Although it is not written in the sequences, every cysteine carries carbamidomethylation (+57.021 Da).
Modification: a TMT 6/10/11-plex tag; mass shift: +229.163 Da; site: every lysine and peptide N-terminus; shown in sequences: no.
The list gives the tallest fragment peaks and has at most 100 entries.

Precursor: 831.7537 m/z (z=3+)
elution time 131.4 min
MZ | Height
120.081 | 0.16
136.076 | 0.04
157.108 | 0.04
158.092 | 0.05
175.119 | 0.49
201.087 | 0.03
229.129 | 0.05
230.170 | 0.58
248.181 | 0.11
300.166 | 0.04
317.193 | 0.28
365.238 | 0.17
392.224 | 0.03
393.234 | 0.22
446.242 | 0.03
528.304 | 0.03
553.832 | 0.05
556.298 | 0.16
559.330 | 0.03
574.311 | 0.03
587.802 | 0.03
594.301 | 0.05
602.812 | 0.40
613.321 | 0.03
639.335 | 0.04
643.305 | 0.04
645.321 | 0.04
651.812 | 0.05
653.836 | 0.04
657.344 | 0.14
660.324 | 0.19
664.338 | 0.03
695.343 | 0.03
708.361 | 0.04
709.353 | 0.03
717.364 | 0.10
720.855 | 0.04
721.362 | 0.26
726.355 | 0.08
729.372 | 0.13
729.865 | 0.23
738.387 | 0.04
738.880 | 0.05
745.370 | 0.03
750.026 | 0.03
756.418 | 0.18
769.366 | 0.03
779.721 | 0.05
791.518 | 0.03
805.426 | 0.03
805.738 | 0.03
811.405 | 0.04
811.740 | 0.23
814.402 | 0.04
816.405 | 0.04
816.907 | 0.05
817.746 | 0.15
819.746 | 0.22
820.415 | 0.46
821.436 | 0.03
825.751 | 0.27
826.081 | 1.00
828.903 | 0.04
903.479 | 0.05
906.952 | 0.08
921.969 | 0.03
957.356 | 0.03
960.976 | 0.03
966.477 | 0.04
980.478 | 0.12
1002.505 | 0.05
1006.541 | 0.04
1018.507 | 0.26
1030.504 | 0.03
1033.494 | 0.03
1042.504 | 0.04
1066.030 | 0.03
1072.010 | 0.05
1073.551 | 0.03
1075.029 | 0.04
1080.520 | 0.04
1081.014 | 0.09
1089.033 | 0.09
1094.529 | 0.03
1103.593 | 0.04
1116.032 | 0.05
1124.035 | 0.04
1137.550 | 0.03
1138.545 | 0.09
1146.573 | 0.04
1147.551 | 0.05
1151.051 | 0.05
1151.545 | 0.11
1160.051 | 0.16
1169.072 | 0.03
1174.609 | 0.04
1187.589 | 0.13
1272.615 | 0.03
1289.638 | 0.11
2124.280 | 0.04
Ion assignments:
immonium F	120.081
immonium Y	136.076
y1-18	157.108
y1-17	158.092
y1	175.119
internal-AE	201.087
y2-17	229.129
cleaved tag	230.170
y3-17	300.166
y3	317.193
a1	365.238
b1	393.234
a2	528.304
b2	556.298
b7^2+	587.802
y11-17^2+	594.301
y11^2+	602.812
b3-18	639.335
b8^2+	645.321
y12-17^2+	651.812
b3	657.344
y12^2+	660.324
y6	664.338
y7	721.362
y13-18^2+	729.372
y13-17^2+	729.865
b4	756.418
precursor-18^3+	825.751
precursor-17^3+	826.081
b11-17^2+	828.903
b5	903.479
b13-17^2+	906.952
y17-17^2+	960.976
b14-17^2+	980.478
b6	1018.507
y18-17^2+	1042.504
y10-17	1073.551
b16-17^2+	1080.520
b16-17^2+ isotope	1081.014
b16^2+	1089.033
b17-17^2+	1116.032
b18-17^2+	1151.545
b7	1174.609
y11-17	1187.589
b8-17	1272.615
b8	1289.638
Top hit: YYTVFDRDNNRVGFAEAAR
ID confidence: 0.99
Modified residues: only the fixed ones
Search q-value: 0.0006
Source protein: Cathepsin D (CTSD, P07339)
Precursor neutral mass: 2492.239 Da

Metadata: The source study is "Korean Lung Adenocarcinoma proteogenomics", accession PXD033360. The analysed material came from Homo sapiens. Sample details: material: lung tissue; clinical group: never-smoker lung adenocarcinoma without EGFR or ALK alteration; extract: tryptic peptides, high-pH reversed-phase fraction, global proteome; fraction: 23. The proteins were cleaved with trypsin. Setup: Q Exactive, HCD.